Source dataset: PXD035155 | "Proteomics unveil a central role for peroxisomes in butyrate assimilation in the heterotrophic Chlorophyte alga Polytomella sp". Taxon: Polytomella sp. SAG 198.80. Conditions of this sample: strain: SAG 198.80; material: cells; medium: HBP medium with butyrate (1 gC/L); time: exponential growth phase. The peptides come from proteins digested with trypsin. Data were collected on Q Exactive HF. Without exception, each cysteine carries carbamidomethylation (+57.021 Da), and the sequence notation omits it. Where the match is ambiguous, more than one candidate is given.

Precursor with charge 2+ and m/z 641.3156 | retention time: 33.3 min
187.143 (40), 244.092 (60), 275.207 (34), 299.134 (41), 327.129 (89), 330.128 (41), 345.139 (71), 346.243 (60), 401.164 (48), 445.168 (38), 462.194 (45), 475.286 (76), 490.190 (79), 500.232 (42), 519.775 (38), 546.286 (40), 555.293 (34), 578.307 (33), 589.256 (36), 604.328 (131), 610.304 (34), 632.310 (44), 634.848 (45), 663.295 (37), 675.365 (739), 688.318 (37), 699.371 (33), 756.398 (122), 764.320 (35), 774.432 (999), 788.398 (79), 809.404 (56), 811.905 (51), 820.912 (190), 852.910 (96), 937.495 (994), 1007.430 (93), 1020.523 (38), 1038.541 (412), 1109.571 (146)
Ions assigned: 244.092 [b3]; 275.207 [y2]; 327.129 [b4-H2O]; 330.128 [int. AEE]; 345.139 [b4]; 346.243 [y3]; 401.164 [int. AEEA]; 475.286 [y4]; 490.190 [b5-H2O]; 519.775 [y9^2]; 546.286 [y10-H2O^2]; 555.293 [y10^2]; 589.256 [b6-H2O]; 604.328 [y5]; 632.310 [parent-H2O^2]; 675.365 [y6]; 774.432 [y7]; 937.495 [y8]; 1007.430 [b10]; 1020.523 [y9-H2O]; 1038.541 [y9]; 1109.571 [y10]
Ranked matches:
  GDATYVAEEAKK [confident]
PTMs: none
Elemental formula: C55H88N14O21
Intensity explained: 80%
Bond coverage: 9 of 11
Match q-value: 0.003
Source protein: Phosphate acetyltransferase (PPAR00522_LOCUS16379, A0A7S0VCB8)
Position in protein: 299-310
Precursor neutral mass: 1280.617 Da
Cleavage: one end was not made by the enzyme